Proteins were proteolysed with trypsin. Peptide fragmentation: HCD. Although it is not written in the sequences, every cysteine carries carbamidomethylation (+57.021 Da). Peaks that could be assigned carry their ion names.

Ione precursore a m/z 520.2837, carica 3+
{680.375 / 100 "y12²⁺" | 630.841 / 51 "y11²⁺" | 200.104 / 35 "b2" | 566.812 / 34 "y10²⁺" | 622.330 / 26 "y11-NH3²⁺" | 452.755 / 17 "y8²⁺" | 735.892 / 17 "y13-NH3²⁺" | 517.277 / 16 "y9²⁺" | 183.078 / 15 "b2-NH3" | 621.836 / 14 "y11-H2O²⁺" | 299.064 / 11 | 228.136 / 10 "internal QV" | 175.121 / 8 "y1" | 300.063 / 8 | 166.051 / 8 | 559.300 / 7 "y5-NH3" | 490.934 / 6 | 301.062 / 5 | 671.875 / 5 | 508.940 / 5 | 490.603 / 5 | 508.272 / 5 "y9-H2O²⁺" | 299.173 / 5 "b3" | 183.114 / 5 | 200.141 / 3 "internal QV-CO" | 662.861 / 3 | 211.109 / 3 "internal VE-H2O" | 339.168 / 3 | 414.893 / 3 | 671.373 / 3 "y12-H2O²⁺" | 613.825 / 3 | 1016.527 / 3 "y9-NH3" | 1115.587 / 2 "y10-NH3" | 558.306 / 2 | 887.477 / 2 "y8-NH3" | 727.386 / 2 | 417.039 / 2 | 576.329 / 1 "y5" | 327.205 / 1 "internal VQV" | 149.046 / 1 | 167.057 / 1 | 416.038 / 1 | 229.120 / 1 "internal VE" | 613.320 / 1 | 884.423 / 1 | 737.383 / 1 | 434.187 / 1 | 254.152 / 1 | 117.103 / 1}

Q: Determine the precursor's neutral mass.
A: 1557.829 Da, i.e. (m/z − 1.00728) × 3.

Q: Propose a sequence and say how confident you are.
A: AQVQVESQLSSARR
Confidence: 99%

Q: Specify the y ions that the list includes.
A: y1, y5, y8, y9, y10, y11 and y12.

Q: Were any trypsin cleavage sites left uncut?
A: The missed-cleavage count is 1, with no cut after R13.

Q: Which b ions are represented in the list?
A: b2 and b3.